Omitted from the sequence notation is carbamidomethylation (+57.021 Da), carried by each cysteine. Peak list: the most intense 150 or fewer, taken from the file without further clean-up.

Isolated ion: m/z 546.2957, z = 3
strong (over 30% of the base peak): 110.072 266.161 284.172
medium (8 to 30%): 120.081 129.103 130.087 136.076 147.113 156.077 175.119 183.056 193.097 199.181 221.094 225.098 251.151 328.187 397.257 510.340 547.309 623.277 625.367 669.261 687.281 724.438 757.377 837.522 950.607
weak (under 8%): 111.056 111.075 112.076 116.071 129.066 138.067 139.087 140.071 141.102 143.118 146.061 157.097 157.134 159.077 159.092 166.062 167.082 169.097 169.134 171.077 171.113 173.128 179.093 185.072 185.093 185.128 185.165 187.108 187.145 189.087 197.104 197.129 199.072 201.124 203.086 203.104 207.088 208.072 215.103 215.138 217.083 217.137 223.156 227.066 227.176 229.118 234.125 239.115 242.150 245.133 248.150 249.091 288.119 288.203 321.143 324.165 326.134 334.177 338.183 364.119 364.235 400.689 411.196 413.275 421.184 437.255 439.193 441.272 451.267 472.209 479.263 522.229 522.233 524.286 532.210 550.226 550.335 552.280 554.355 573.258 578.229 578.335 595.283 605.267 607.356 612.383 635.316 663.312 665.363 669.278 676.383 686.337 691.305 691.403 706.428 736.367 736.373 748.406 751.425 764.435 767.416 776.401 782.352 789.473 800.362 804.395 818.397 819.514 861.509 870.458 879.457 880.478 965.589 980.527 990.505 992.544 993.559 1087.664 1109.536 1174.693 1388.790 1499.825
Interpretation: M(+15.99)TDVSHLIVDLIHK 99%
Modifications: oxidation on M1
Calculated mass: 1635.8654 Da
Error: -0.1 ppm
Matched intensity: 59%
Stretches of unproven order: M1-T2
Peaks accounted for: Imm-H at 110.072, Imm-H isotope at 111.075, y1-H2O at 129.103, y1-NH3 at 130.087, y1 at 147.113, int VS-H2O at 169.097, b2-CH4SO at 185.093, int VS at 187.108, int TD-CO at 189.087, int SH-CO at 197.104, int TD-H2O at 199.072, int LI-CO at 199.181, int DL-CO at 201.124, int SH-H2O at 207.088, int DV at 215.103, int TD at 217.083, a2 at 221.094, int HL-CO at 223.156, int SH at 225.098, int LI at 227.176, int DL at 229.118, b2 at 249.091, int HL at 251.151, y2-H2O at 266.161, y2 at 284.172, int VSH at 324.165, int IVD at 328.187, int SHL at 338.183, b3 at 364.119, int HLI at 364.235, y3 at 397.257, b7++ at 400.689, int DVSH at 439.193, int LIVD at 441.272, int SHLI at 451.267, int DLIH at 479.263, y4 at 510.340, b5-H2O at 532.210, y5-H2O at 607.356, b6-CH4SO at 623.277, y5 at 625.367, b6-H2O at 669.261, b6 at 687.281, y6-H2O at 706.428, y6 at 724.438, b7-CH4SO at 736.367, b7-H2O at 782.352, b7 at 800.362, y7-H2O at 819.514, y7 at 837.522, y8 at 950.607, y9 at 1087.664, b10-H2O at 1109.536, y10 at 1174.693, y12 at 1388.790

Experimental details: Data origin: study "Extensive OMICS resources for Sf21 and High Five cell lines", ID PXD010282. Species in the dataset: Spodoptera frugiperda and Trichoplusia ni. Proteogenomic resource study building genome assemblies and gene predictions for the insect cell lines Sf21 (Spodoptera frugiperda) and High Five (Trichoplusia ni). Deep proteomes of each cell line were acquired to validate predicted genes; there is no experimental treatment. Sample details: strain: Sf21; material: cells; extract: tryptic peptides, high pH reversed-phase prefractionated; method: MaxQuant Andromeda peak list, HCD FTMS. Enzyme: trypsin. Multiply charged fragments may be listed at their singly charged m/z, since the data were charge-deconvoluted.